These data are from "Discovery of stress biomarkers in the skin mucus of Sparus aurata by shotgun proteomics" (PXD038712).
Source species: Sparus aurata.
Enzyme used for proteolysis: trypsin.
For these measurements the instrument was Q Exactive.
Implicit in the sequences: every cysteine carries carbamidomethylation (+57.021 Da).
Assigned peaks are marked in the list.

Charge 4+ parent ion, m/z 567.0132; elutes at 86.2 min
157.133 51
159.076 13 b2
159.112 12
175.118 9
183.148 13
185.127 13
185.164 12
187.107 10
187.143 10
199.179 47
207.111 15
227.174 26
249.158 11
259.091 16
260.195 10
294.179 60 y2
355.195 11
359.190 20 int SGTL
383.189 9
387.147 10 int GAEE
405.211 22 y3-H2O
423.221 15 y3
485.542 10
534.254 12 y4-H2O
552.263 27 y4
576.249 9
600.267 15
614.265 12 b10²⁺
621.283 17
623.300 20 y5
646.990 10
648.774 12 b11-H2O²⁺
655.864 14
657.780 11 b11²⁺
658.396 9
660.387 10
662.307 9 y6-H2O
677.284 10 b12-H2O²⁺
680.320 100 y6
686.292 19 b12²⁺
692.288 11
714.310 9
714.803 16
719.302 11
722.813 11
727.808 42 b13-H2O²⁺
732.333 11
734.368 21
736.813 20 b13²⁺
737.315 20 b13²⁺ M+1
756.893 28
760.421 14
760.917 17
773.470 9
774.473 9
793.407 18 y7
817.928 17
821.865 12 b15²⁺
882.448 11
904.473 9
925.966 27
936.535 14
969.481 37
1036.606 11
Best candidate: ASFNHFDRDHSGTLGAEEFK
Confidence: confident
Elemental formula: C99H141N29O33; Precursor error: -0.4 ppm; Matched intensity: 42%; Backbone bonds with an ion: 10 of 19; Taxon: Sparus aurata; Observed mass: 2264.024 Da; Residues whose order the peaks leave open: A1-S2, F3-H10, F19-K20